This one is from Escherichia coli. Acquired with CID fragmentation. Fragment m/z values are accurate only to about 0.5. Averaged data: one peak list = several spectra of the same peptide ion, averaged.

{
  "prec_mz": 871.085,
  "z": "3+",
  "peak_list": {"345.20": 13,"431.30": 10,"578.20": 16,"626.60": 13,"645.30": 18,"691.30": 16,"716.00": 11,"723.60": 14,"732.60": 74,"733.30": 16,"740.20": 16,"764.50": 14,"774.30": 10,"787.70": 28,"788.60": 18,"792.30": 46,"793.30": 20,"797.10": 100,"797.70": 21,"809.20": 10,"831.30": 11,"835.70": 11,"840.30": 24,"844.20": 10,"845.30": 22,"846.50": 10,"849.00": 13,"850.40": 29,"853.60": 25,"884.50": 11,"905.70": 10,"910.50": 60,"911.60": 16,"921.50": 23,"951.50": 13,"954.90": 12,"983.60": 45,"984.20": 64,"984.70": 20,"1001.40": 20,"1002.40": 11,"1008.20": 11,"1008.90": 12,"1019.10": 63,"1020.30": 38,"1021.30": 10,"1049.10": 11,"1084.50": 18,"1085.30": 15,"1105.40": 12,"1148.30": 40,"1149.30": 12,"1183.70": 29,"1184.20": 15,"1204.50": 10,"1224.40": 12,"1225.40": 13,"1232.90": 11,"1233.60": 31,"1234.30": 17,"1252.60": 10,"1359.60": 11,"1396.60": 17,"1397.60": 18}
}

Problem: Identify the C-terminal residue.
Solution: Lysine [K].

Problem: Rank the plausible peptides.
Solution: GMDVLEFGGIEPNPAYETLM[+15.9949]NAVK
Match confidence: 99%

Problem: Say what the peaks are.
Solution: 797.10 -> y14(2+) | 732.60 -> y13(2+) | 984.20 -> y18(2+) | 910.50 -> y17(2+) or b17(2+) | 792.30 -> y7 or b7 | 1148.30 -> b21(2+) or b11 | 1183.70 -> b22(2+) | 853.60 -> y15(2+) | 921.50 -> y8 | 1001.40 -> b10-H2O | 645.30 -> b6 | 1084.50 -> y9 | 578.20 -> y5 | 691.30 -> y6 | 764.50 -> b15(2+) | 1105.40 -> y20(2+) | 831.30 -> b8-H2O | 1232.90 -> b23(2+) | 1002.40 -> b10-H2O iso1 | 1359.60 -> b13 | 1252.60 -> y11 | 431.30 -> y4 | 774.30 -> b7-H2O or y7-H2O

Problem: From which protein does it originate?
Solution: NADPH-dependent aldehyde reductase YqhD (yqhD, Q46856), residues 56 to 79.